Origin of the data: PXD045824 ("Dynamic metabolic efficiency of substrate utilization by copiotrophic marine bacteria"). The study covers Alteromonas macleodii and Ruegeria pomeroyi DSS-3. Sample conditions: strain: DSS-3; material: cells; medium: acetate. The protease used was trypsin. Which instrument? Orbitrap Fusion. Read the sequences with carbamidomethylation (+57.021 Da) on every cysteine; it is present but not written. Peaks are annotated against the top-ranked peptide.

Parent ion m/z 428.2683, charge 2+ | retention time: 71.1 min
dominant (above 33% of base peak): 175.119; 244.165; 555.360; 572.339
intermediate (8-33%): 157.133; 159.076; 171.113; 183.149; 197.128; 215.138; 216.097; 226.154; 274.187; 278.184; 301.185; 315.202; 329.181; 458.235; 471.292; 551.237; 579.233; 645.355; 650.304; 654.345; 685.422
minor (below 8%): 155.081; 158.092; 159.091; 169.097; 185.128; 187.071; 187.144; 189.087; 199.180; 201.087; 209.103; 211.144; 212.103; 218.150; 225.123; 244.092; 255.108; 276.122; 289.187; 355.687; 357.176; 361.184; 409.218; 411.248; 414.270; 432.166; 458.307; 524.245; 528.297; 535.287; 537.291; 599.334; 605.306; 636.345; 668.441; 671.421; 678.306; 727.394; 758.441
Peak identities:
244.165	y_2 +PK
414.270	y_4 +GL
471.292	y_5 +G
572.339	y_6 +T
685.422	y_7 +I
171.113	b_2 +GL
226.154	y_2-H2O
216.097	internal-TGG
329.181	internal-ITGG
Ranking:
1. GLITGGLPK 99%
Monoisotopic mass: 854.5226 Da | Error: -0.6 ppm | Matched intensity: 36% | Backbone bonds with an ion: 5 of 8 | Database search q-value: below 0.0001 | Protein match: Aminomethyl transferase family protein (SPO3400, Q5LN12) | Position in protein: 520-528 | Measured neutral mass: 854.522 Da | Order not shown by the fragments: G1-L2, G6-L7, P8-K9